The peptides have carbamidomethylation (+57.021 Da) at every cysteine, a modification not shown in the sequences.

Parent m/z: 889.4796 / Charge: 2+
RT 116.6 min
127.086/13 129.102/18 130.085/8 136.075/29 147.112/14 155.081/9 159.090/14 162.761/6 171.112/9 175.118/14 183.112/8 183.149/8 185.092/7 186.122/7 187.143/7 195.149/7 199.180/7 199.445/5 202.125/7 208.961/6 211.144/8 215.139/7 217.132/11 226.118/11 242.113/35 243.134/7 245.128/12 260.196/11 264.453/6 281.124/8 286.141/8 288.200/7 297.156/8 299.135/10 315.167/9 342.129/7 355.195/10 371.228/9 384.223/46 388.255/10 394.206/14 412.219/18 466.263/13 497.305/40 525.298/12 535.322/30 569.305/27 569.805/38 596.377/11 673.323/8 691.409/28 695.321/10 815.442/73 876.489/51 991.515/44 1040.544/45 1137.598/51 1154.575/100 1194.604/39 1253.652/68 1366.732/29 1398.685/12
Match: GPSGLLVYDGQGVFQIK (high, 99%)
Modified residues: none
Calculated monoisotopic mass: 1776.9410 Da
Mass error: +2.0 ppm
Intensity explained: 56%
Backbone bonds with an ion: 13 of 16
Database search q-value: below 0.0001
Protein match: NADH-cytochrome b5 reductase (MEDL_24810, A0A8S3RX71)
Position in protein: 149-165
Protein's organism: Mytilus edulis
Ions assigned:
147.112 → y1+
260.196 → y2+
388.255 → y3+
535.322 → y4+
691.409 → y6+
876.489 → y8+
991.515 → y9+
1154.575 → y10+
1253.652 → y11+
1366.732 → y12+
155.081 → b2+
242.113 → b3+
299.135 → b4+
412.219 → b5+
525.298 → b6+
129.102 → y1-H2O+
130.085 → y1-NH3+
371.228 → y3-NH3+
281.124 → b4-H2O+
394.206 → b5-H2O+
127.086 → a2+
384.223 → a5+
497.305 → a6+
171.112 → int GL
185.092 → int PS
355.195 → int PSGL
136.075 → imm(Y)

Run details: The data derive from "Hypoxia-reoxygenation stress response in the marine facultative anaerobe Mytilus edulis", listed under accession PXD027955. Sample organism: Mytilus edulis. Experimental condition: material: digestive gland mitochondria; extract: phosphoprotein enrichment; treatment: hypoxia-reoxygenation (10 min anoxia, 15 min reoxygenation). Digestion of the proteins employed trypsin. Acquisition instrument: Q Exactive.